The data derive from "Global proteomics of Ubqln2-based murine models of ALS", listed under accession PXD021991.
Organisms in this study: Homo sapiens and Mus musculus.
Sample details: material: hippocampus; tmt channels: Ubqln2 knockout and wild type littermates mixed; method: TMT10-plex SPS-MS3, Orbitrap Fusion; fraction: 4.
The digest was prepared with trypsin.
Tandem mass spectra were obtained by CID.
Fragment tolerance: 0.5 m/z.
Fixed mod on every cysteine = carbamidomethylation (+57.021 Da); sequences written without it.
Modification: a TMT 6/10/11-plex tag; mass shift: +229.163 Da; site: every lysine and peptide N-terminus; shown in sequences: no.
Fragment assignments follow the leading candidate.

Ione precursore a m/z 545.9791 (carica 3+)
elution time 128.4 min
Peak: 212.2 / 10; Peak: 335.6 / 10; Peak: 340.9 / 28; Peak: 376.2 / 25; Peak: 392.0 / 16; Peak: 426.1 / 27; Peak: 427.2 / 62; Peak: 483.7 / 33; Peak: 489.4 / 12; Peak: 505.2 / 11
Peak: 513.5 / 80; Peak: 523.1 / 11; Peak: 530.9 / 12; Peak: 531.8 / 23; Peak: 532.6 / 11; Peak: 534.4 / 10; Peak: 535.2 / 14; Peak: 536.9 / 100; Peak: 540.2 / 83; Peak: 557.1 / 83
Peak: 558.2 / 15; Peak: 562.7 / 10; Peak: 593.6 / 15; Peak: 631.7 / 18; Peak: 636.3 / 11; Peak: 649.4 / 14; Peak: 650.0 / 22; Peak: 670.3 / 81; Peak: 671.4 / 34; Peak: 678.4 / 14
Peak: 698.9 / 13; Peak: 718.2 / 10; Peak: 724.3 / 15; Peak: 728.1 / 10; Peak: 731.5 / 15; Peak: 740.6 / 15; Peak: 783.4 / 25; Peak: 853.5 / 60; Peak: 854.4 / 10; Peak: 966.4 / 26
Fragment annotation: y5^2 (335.6); y6^2 (392.0); y3 (426.1); b6^2 (427.2); b7^2 (483.7); y8^2 (513.5); y4 (557.1); y4 13C (558.2); y9^2 (562.7); y5 (670.3); y5 13C (671.4); b5 (724.3); b11^2 (731.5); y6 (783.4); b6 (853.5); b6 13C (854.4); b7 (966.4)
Best match: LGLPNELLMNHR
Estimated confidence: high
Close rivals: none
Mods: only the fixed ones; Precursor error: +1.5 ppm; Backbone bonds with an ion: 8 of 11; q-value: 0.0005; Protein: X-linked retinitis pigmentosa GTPase regulator (Rpgr, Q9R0X5); Taxon: Mus musculus; Stretches of unproven order: L1-L3, N10-H11